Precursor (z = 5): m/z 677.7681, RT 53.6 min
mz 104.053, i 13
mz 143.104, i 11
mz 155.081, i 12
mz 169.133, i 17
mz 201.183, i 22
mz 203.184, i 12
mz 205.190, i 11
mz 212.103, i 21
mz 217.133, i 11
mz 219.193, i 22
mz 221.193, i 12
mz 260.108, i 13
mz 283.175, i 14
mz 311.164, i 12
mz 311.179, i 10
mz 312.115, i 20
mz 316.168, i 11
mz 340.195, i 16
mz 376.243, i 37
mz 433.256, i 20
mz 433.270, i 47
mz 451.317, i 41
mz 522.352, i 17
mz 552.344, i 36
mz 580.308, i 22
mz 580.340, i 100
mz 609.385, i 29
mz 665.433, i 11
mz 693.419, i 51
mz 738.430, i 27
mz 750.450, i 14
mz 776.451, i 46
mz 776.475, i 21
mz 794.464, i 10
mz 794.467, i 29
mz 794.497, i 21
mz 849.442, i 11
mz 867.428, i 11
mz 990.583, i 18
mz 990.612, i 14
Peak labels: y1 +K(+304.21) = 451.317, y2 +A = 522.352, y3 +S = 609.385, y4 +E = 738.430, b1 +(+304.21)-A = 376.243, b2 +G = 433.270, b3 +F = 580.340, b4 +I = 693.419, b5 +T = 794.467, b7 +PV = 990.583, b5-H2O = 776.451, a3 = 552.344, int. PG = 155.081, int. PGG = 212.103, int. AML = 316.168, immonium M = 104.053
Best match: (+304.21)-AGFITPVPGGVGPMTVAMLMQSTVESAK(+304.21), 90%
Molecular formula: C136[13C]14H250N36[15N]2O43S3
Theoretical neutral mass: 3383.8117 Da
Precursor mass error: -2.2 ppm
Intensity explained: 60%
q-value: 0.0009
Taxon: Felis catus
Neutral mass: 3383.804 Da

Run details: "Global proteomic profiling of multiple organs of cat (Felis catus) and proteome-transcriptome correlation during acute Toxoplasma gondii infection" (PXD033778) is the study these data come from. The sample was sourced from Felis catus. Enzyme used for proteolysis: trypsin. Note that the instrument was TripleTOF 5600.